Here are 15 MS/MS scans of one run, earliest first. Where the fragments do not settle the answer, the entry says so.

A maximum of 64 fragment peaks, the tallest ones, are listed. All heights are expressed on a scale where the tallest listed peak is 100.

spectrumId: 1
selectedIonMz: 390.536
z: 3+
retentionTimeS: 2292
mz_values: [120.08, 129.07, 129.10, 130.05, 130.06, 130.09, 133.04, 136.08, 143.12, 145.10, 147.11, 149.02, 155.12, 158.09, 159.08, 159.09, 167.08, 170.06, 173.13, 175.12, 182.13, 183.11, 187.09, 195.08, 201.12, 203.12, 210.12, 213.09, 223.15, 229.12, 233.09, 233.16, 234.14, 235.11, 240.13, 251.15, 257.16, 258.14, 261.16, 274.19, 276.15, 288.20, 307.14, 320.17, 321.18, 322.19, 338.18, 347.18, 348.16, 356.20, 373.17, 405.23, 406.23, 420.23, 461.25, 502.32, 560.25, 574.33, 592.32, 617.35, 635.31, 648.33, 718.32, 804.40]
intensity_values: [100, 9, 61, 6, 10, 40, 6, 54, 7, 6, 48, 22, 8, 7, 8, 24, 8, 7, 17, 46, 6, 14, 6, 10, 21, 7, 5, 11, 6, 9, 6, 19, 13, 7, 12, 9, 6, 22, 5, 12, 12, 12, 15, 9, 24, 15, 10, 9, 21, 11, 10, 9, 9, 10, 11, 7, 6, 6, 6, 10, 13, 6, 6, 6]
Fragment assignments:
y1	147.11
y2	234.14
y3	321.18
y6	592.32
y8	804.40
y1-H2O	129.10
y1-NH3	130.09
b2-H2O	210.12
b3-H2O	347.18
b3-NH3	348.16
b5-NH3	560.25
b7-NH3	718.32
Top candidate: QVHPDTGISSK with an M+1 precursor (0.85)
Intensity explained: 26%
Neutral mass: 1168.586 Da (M+1 peak)
Residues the ladder does not order: Q1-H3, P4-D5, T6-I8

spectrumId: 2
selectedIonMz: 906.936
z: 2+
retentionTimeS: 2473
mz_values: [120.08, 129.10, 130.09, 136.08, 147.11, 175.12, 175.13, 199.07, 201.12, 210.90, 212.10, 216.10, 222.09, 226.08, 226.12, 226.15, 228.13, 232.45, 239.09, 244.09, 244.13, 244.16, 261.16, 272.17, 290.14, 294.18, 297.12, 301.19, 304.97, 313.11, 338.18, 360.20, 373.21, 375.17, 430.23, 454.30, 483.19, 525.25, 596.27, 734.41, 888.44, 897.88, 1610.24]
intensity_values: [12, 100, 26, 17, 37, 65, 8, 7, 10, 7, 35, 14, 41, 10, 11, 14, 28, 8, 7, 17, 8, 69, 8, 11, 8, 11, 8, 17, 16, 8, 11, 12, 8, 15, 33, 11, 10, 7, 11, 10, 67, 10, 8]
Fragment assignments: -
Top candidate: unknown
Neutral mass: 1811.857 Da

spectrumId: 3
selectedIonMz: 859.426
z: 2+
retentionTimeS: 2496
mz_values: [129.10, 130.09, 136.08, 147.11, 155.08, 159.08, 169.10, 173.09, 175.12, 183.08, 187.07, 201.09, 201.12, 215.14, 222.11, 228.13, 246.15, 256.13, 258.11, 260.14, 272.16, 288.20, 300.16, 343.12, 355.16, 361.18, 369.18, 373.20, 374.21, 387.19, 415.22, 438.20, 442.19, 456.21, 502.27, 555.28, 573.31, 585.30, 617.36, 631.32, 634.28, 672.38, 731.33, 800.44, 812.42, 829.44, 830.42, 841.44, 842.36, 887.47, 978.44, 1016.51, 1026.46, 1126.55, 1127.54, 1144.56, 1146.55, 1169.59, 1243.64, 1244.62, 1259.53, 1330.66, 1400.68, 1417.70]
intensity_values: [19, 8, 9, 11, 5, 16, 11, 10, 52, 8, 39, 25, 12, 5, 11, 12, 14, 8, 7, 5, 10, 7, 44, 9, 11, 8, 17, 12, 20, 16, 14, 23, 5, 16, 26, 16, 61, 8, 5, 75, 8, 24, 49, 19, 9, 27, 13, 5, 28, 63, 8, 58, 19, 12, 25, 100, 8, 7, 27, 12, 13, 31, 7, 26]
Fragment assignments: -
Top candidate: not identified
Neutral mass: 1716.837 Da

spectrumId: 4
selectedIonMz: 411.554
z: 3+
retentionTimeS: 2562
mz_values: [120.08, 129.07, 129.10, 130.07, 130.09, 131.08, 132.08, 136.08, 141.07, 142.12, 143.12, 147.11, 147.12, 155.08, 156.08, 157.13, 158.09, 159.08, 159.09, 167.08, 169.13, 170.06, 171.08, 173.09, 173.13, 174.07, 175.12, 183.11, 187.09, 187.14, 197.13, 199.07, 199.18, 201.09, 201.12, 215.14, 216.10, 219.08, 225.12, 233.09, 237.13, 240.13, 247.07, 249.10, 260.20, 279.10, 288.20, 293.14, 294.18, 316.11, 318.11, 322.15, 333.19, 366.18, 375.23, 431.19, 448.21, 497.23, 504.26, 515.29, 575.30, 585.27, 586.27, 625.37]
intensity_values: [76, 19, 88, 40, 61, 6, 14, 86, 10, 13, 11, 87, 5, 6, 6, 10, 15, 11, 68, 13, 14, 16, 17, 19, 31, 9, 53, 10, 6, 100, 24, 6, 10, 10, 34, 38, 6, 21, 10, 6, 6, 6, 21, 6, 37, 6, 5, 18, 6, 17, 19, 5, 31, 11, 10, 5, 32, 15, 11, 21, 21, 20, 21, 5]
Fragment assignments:
y1	147.11
y2	260.20
y3	375.23
y4	504.26
y5	575.30
y1-H2O	129.10
y1-NH3	130.09
internal-AED	316.11
imm W	159.09
Top candidate: KTIEWAEDIK (0.80)
Neutral mass: 1231.640 Da

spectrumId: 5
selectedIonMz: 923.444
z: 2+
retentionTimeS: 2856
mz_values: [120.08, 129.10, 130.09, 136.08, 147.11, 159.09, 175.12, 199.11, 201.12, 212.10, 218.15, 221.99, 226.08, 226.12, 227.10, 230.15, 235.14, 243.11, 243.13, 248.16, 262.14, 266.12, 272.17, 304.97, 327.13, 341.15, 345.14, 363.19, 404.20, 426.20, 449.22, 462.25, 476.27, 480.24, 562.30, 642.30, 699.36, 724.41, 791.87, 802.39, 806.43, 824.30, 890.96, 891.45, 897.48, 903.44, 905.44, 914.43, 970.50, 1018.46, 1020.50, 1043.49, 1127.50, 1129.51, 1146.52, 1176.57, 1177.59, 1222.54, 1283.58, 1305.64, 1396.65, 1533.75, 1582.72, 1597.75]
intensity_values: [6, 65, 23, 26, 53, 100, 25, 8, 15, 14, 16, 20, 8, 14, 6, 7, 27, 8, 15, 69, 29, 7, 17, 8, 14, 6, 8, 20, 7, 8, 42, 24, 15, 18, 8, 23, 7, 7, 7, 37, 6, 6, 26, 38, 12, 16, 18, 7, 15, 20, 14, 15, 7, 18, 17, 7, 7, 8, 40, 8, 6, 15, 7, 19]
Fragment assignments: -
Top candidate: unidentified
Neutral mass: 1844.873 Da
Several fragments fit a peptide of similar m/z: YVWIHQDTPQDSLDK [z=2] - y1 147.11, y2 262.14, b3 449.22, y4 462.25, b4 562.30, y7 802.39, y8 903.44, y9 1018.46, b8 1043.49, y10 1146.52, y11 1283.58

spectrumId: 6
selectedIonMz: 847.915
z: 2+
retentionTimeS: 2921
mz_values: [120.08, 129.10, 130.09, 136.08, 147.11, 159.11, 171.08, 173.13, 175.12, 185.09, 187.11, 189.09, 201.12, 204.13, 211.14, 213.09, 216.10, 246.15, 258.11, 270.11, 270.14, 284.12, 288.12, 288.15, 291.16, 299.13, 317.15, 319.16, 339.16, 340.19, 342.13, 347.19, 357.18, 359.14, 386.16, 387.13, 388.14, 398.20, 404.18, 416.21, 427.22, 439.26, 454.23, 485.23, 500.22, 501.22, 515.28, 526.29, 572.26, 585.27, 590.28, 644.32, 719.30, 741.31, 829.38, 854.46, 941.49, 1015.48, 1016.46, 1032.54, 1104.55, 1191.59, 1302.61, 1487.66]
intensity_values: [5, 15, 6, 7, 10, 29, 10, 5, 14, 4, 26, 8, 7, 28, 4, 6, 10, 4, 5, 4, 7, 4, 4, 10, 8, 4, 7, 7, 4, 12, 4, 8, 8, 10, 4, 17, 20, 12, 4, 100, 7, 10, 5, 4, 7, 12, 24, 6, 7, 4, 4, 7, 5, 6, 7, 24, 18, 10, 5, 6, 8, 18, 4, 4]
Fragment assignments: -
Top candidate: unidentified
Neutral mass: 1693.815 Da

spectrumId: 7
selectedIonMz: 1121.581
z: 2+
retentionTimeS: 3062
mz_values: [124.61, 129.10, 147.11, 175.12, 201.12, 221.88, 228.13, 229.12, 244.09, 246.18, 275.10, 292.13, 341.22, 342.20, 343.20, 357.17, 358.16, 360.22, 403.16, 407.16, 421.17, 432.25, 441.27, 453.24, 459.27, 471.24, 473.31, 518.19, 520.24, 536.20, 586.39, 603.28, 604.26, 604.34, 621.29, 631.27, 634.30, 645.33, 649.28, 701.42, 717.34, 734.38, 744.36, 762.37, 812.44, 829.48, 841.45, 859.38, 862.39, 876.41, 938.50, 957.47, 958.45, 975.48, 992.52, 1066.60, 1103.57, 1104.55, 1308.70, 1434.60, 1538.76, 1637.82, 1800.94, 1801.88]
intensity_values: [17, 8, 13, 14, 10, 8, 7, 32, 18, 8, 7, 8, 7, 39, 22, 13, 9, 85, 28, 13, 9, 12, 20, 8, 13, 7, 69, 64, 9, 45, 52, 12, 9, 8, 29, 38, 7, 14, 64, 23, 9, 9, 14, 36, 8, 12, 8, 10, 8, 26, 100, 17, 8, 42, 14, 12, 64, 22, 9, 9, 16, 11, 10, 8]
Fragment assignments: -
Top candidate: unassigned
Neutral mass: 2241.147 Da

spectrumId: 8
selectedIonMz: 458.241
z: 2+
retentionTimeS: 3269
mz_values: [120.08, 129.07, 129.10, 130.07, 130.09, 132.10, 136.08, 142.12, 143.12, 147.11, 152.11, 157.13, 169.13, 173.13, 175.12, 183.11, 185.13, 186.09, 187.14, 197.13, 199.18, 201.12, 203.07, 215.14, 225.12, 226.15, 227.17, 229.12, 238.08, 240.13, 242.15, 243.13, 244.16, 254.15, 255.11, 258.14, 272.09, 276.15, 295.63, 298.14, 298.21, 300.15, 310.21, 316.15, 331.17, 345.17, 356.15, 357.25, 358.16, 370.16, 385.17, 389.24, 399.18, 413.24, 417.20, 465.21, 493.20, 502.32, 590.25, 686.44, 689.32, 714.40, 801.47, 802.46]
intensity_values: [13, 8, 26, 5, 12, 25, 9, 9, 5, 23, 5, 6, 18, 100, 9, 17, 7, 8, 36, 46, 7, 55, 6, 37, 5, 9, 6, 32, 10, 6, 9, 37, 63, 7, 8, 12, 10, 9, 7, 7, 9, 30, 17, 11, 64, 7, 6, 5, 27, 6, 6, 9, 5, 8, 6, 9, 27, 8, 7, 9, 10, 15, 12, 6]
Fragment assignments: -
Top candidate: none found
Neutral mass: 914.467 Da

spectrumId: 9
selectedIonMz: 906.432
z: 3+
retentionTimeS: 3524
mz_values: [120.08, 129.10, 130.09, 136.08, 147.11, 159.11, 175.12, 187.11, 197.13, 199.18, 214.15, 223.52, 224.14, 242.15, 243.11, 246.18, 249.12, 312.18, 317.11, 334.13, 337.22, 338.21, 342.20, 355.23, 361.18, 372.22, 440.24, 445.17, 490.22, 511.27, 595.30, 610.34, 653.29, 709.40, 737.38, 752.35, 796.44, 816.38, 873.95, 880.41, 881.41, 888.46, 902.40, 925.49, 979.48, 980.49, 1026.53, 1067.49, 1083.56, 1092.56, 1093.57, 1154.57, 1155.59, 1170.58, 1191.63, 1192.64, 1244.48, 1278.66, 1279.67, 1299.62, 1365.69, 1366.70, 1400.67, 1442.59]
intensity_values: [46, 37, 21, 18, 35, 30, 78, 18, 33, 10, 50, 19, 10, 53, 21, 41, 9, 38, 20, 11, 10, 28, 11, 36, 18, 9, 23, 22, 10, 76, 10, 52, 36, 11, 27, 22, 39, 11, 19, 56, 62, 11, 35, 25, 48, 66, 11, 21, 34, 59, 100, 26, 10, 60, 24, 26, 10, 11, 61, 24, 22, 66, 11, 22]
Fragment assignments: -
Top candidate: no confident match
Neutral mass: 2716.274 Da

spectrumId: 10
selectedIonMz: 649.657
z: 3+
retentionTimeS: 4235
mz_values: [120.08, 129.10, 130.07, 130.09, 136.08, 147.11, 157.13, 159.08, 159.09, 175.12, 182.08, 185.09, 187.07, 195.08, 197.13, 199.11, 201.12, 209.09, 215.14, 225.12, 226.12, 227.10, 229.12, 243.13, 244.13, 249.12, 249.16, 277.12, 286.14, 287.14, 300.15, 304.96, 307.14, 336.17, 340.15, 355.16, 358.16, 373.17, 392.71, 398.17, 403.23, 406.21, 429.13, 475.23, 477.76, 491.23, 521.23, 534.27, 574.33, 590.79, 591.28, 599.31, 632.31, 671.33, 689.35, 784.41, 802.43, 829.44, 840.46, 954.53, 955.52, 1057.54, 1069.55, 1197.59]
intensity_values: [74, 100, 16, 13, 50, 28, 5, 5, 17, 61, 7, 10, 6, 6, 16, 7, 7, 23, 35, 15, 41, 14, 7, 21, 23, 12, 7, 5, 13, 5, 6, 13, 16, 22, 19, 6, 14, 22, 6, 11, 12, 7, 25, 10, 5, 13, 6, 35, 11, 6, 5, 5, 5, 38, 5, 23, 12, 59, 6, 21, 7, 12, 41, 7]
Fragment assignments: -
Top candidate: no reliable match
Neutral mass: 1945.949 Da

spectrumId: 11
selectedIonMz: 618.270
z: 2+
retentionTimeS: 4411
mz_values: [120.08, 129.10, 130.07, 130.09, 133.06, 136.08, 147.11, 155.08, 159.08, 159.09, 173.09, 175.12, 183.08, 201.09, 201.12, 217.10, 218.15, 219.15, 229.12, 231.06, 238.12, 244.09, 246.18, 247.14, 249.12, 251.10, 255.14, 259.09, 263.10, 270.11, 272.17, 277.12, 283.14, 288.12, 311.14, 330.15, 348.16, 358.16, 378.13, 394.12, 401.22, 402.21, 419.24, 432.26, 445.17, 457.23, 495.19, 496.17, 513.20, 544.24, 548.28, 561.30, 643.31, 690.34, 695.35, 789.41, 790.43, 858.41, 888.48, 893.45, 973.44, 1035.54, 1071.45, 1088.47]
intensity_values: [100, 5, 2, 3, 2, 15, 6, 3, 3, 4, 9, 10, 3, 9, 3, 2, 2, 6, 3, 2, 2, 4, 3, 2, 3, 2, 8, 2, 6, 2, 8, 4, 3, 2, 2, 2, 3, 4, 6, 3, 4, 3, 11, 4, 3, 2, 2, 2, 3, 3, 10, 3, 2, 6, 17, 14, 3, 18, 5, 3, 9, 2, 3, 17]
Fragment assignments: -
Top candidate: unidentified
Neutral mass: 1234.525 Da

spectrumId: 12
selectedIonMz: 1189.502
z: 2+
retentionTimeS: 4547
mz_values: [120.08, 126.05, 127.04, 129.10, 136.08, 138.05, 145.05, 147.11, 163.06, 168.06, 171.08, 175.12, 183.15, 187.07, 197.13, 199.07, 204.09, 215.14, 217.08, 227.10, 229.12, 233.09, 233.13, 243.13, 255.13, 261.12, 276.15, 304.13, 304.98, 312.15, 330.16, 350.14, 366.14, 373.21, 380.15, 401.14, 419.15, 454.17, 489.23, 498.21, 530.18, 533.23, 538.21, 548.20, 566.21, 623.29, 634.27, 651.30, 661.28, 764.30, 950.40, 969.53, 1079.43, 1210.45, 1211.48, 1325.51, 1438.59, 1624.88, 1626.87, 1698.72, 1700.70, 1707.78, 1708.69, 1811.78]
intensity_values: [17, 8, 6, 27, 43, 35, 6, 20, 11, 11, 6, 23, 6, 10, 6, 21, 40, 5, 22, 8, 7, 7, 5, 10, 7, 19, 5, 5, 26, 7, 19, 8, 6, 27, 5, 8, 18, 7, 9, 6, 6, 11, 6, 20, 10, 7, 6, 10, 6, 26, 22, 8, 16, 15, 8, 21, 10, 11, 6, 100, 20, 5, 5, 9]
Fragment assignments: -
Top candidate: unassigned
Neutral mass: 2376.989 Da

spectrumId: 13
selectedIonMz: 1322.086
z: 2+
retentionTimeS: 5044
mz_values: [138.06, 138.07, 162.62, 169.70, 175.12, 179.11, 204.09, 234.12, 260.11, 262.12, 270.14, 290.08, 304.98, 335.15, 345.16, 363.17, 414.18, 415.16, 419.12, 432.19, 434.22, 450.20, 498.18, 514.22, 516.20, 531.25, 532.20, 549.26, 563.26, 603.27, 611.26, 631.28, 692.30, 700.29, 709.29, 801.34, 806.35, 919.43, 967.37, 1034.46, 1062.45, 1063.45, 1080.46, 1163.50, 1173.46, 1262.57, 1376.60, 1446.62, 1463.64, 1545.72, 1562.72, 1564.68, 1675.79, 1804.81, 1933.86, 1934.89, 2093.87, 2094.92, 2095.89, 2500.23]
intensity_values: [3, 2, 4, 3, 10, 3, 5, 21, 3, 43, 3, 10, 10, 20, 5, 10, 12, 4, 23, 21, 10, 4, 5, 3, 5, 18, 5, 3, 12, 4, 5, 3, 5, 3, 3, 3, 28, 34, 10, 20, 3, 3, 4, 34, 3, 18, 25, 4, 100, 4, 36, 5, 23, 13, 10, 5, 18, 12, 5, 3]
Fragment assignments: -
Top candidate: none found
Neutral mass: 2642.157 Da

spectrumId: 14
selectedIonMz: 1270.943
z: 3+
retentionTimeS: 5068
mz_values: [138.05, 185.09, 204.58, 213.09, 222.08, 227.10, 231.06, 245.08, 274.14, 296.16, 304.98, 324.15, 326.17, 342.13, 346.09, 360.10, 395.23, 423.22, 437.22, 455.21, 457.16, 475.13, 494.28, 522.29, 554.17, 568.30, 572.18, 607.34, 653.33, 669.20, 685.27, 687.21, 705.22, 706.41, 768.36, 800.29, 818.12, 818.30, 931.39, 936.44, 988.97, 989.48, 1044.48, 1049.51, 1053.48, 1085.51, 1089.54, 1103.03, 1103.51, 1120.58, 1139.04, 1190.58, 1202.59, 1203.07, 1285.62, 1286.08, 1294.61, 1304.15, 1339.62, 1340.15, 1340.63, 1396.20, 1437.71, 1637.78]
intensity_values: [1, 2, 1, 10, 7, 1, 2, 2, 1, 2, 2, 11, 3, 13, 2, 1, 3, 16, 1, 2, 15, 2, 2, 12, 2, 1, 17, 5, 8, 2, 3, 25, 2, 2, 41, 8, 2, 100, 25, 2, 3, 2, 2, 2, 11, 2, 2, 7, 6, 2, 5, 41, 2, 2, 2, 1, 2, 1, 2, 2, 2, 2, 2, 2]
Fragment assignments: -
Top candidate: not identified
Neutral mass: 3809.807 Da

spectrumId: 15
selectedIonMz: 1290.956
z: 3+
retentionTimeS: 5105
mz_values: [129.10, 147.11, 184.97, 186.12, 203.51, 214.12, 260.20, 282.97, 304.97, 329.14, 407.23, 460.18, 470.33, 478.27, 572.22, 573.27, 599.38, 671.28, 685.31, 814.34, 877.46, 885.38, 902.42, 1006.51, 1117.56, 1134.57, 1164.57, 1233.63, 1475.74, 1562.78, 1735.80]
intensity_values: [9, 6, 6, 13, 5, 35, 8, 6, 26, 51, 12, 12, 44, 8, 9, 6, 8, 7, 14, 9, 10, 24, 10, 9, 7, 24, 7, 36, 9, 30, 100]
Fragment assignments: -
Top candidate: no confident match
Neutral mass: 3869.846 Da

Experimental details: Origin (species): Mus musculus. Sample details: material: male germ cells; time: round spermatids; fraction: fraction 1. Proteolytic enzyme: trypsin. Spectra from Q Exactive HF, fragmentation method HCD.